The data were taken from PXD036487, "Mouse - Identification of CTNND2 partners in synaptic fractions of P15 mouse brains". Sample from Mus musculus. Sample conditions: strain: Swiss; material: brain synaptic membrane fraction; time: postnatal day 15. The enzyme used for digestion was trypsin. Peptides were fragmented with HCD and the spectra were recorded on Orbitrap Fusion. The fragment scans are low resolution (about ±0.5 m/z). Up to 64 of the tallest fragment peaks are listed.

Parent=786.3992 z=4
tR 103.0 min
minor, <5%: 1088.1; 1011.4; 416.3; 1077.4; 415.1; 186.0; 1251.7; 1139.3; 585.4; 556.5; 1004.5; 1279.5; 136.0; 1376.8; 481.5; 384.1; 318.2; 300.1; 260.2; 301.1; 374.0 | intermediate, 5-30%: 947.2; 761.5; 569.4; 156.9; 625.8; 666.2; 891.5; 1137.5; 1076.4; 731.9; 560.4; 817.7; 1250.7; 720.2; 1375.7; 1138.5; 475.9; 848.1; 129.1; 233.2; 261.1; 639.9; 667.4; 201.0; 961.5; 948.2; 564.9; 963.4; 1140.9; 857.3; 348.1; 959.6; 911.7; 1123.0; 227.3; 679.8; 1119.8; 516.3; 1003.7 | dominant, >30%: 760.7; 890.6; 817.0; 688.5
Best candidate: GQMIHVPESSAILFLGSPCVDKLDELMGR
Confidence: high, 99%
Elemental formula: C137H224N36O42S3; Error: +0.5 ppm; Explained intensity: 65%; Cleavages seen: 13 of 28; Protein's organism: Mus musculus
Peak annotations: 156.9 y1-H2O, 186.0 b2, 300.1 b3-NH3, 475.9 y4, 560.4 b11-H2O^2, 569.4 b11^2, 625.8 b12^2 or y17-H2O^3, 639.9 y11^2, 666.2 b6, 667.4 b6 13C, 688.5 y12^2, 720.2 y6, 731.9 y13^2, 760.7 y14^2, 817.0 y15^2, 890.6 y16^2, 947.2 y17^2, 1003.7 y18^2, 1076.4 y9, 1077.4 y9 13C, 1137.5 b11, 1138.5 b11 13C, 1250.7 b12, 1251.7 b12 13C, 1375.7 y12, 1376.8 y12 13C